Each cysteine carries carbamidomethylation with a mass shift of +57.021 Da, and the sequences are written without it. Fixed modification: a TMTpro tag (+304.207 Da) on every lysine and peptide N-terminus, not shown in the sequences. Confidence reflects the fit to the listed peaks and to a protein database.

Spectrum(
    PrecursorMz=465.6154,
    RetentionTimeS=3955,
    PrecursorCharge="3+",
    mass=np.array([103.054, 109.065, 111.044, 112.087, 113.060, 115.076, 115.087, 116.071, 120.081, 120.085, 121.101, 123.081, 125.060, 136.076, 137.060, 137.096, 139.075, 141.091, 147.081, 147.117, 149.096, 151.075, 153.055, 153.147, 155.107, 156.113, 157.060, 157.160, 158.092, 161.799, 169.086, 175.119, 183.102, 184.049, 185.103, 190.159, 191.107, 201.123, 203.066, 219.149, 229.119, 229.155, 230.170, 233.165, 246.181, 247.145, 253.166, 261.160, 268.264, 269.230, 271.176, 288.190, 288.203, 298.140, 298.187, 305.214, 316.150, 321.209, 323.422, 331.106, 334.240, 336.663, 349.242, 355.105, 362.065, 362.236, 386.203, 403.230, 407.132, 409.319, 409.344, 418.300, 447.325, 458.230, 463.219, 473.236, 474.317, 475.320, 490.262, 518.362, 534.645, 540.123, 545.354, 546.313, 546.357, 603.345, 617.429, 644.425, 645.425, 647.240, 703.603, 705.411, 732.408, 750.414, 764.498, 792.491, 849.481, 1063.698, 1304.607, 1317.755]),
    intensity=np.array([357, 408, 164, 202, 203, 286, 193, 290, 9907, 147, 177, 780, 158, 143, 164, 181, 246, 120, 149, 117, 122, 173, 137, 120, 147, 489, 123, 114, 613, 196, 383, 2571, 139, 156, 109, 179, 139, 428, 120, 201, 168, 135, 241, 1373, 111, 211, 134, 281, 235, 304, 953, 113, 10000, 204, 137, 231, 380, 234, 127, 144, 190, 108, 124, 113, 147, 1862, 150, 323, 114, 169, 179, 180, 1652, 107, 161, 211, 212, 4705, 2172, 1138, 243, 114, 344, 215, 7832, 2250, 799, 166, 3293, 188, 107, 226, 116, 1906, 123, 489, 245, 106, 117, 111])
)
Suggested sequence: GLAVFISDIR (prob. 0.99)
PTMs: only the fixed ones | Molecular formula: C58[13C]7H108N14[15N]2O17 | Precursor mass error: -0.7 ppm | Matched intensity: 82% | Neutral mass: 1393.824 Da | Residues the ladder does not order: none
Ions assigned:
288.203 → y2
120.081 → imm. F
546.357 → b3
475.320 → b2
645.425 → b4
175.119 → y1
603.345 → y5
490.262 → y4
750.414 → y6
362.236 → b1
447.325 → a2
233.165 → internal FI-CO
518.362 → a3
271.176 → y2-NH3
617.429 → a4
158.092 → y1-NH3
792.491 → b5
201.123 → internal IS
316.150 → internal ISD
403.230 → y3
261.160 → internal FI
849.481 → y7
305.214 → whole tag
247.145 → internal VF
473.236 → y4-NH3
298.140 → internal ISD-H2O
112.087 → imm. R-NH3
219.149 → internal VF-CO
334.240 → a1
229.119 → internal DI
463.219 → internal FISD
386.203 → y3-NH3
764.498 → a5
203.066 → internal SD
732.408 → y6-H2O

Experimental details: The material is from Homo sapiens. The sample: strain: PC3; fraction: 18. Digestion protease: trypsin. Fragmentation was carried out by HCD, with Q Exactive as the instrument.